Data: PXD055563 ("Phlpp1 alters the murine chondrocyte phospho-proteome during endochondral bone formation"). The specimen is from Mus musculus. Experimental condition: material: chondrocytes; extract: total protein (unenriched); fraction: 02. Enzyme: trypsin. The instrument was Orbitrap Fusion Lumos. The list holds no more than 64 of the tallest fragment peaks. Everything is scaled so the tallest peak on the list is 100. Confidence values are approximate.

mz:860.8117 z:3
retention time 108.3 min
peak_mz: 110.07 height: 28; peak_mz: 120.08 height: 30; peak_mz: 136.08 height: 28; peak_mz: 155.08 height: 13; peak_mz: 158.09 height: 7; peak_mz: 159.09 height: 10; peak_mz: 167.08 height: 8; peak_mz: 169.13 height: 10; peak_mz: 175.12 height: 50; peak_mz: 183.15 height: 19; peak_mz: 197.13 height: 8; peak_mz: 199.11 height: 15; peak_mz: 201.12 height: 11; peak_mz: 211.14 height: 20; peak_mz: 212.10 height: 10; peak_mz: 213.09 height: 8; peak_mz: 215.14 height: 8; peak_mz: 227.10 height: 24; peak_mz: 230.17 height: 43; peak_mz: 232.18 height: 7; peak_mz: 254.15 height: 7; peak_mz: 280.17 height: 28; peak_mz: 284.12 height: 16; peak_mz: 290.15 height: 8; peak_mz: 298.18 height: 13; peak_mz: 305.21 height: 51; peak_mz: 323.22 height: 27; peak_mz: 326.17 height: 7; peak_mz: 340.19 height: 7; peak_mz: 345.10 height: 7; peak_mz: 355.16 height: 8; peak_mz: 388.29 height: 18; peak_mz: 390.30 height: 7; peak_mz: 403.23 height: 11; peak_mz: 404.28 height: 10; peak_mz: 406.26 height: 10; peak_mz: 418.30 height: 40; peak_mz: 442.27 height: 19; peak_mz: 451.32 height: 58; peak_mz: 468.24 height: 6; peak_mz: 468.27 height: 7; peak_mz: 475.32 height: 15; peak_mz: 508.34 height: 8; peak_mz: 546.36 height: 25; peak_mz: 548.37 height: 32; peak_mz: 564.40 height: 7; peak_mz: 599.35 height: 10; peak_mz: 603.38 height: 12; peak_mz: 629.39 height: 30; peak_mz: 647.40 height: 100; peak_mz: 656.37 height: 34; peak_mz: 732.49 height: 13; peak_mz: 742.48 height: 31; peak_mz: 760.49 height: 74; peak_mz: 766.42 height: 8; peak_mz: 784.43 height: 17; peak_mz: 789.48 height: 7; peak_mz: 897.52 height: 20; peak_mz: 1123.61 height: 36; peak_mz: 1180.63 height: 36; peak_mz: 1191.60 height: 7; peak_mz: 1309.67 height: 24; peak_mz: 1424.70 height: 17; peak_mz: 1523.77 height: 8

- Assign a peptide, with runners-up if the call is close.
  (tmtpro)-LGATIPLSVDEGPELQGPVIDR 99%

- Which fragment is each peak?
  647.40 (b4) | 760.49 (b5) | 305.21 (tag ion) | 175.12 (y1) | 418.30 (b1) | 1180.63 (y11) | 1123.61 (y10) | 656.37 (y6) | 742.48 (b5-H2O) | 629.39 (b4-H2O) | 280.17 (internal PLS-H2O) | 546.36 (b3) | 1309.67 (y12) | 227.10 (internal PE) | 897.52 (y8) | 211.14 (internal IP) | 183.15 (internal IP-CO) | 1424.70 (y13) | 784.43 (y7) | 284.12 (internal EGP) | 475.32 (b2) | 199.11 (internal PE-CO) | 155.08 (internal GP) | 732.49 (a5) | 298.18 (internal PLS) | 403.23 (y3) | 201.12 (internal LS) | 169.13 (internal PV-CO) | 599.35 (y5) | 290.15 (y2) | 766.42 (y7-H2O) | 1523.77 (y14) | 197.13 (internal PV) | 215.14 (internal TI) | 390.30 (a1) | 340.19 (internal PEL) | 254.15 (internal GPV) | 158.09 (y1-NH3) | 468.24 (internal PELQ)